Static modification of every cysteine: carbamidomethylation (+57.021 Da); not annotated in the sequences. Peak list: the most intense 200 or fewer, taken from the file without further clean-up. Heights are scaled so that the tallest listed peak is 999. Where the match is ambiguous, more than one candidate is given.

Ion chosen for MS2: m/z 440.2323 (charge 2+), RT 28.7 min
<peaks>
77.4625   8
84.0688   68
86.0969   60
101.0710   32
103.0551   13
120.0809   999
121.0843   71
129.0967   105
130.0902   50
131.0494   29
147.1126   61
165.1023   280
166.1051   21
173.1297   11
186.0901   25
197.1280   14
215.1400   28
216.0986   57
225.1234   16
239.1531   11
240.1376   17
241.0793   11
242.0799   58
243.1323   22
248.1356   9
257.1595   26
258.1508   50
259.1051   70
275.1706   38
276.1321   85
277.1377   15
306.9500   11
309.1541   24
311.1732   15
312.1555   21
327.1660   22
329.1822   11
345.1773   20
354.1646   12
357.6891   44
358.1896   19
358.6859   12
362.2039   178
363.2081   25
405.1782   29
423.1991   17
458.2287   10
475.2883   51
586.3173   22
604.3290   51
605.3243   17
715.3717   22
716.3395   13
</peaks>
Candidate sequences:
1. FQEISQK | 99%
Mods: none | Molecular formula: C39H62N10O13 | Calculated monoisotopic mass: 878.4498 Da | Mass error: +0.3 ppm | Share of listed intensity explained: 69% | Bond coverage: 5 of 6 | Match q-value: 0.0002 | Source protein: Amino acid ABC transporter, amino acid-binding protein (aatB, A0A0H2UQY7) | Protein positions: 257-263 | Organism: Streptococcus pneumoniae
Labelled peaks: 86.0969 = immonium L/I | 101.0710 = immonium Q | 120.0809 = immonium F | 121.0843 = immonium F isotope | 147.1126 = y1 | 215.1400 = int(EI-CO) | 216.0986 = int(SQ) | 225.1234 = int(EI-H2O) | 243.1323 = int(EI) | 248.1356 = a2 | 257.1595 = y2-H2O | 259.1051 = b2-NH3 | 275.1706 = y2 | 276.1321 = b2 | 277.1377 = b2 isotope | 311.1732 = int(ISQ-H2O) | 329.1822 = int(ISQ) | 345.1773 = y3-NH3 | 357.6891 = y6-H2O²⁺ | 358.1896 = y6-H2O²⁺ isotope | 362.2039 = y3 | 363.2081 = y3 isotope | 405.1782 = b3 | 475.2883 = y4 | 586.3173 = y5-H2O | 604.3290 = y5 | 715.3717 = y6-NH3

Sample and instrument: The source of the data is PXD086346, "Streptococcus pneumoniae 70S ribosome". The biological source of the sample is Streptococcus pneumoniae TIGR4. Sample conditions: strain: TIGR4; material: purified 70S ribosome; extract: in-gel trypsin digest, three gel slices. The enzyme used for digestion was trypsin. Acquired on Q Exactive HF.